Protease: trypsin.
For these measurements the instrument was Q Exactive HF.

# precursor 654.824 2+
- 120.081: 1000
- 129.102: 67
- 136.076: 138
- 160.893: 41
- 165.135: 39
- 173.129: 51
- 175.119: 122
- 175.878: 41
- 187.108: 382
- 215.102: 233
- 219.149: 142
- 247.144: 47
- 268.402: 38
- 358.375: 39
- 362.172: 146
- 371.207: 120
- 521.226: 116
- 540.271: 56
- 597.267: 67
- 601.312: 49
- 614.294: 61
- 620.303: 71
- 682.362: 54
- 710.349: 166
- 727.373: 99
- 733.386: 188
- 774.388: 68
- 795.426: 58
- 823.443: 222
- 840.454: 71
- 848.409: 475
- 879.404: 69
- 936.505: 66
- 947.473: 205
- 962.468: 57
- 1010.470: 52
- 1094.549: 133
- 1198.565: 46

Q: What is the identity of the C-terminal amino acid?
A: Arginine (R)

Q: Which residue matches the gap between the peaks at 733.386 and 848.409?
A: The two peaks differ by 115.023; this matches aspartate (D), residue mass 115.027.

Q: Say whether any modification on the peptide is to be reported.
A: Yes: carbamidomethylation on C8.

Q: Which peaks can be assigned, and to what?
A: {"imm. F": 120.081, "y1": 175.119, "a2": 187.108, "b2": 215.102, "VF-CO internal": 219.149, "VF internal": 247.144, "b3": 362.172, "y3": 521.226, "y5": 733.386, "y6": 848.409, "y7": 947.473, "y8": 1094.549}

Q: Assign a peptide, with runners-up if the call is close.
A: DVFVDVLC(cam)WR, near certain, 99%

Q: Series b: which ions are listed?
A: b2 and b3.

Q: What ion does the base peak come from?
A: The m/z 120.081 peak is imm. F, meaning the immonium ion of phenylalanine.

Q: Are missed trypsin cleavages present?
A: No.